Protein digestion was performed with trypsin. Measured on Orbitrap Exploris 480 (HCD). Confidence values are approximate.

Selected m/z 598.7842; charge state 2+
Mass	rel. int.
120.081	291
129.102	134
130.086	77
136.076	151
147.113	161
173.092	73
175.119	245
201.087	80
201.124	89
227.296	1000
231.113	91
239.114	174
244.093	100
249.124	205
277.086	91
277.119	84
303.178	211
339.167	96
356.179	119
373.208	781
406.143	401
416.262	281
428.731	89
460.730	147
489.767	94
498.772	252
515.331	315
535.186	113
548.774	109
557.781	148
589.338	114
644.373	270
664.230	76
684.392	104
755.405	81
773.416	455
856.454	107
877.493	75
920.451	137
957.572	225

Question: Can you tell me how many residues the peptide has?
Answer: 9 amino acid residues.

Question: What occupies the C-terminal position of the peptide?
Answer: Arginine, R.

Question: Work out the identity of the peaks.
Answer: y1 (175.119), y2 (303.178), y3 (416.262), y4 (515.331), y5 (644.373), y6 (773.416), y7 (920.451), y7²⁺ (460.730), b2 (277.119), y6-H2O (755.405), y7-CH4SO (856.454), y7-CH4SO²⁺ (428.731), b3-H2O (406.143), b4-H2O (535.186), b5-H2O (664.230), a2 (249.124), int M[Oxidation]E (277.086), Imm-F (120.081)

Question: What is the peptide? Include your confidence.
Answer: EFM[Oxidation]EEVIQR (confidence 99%)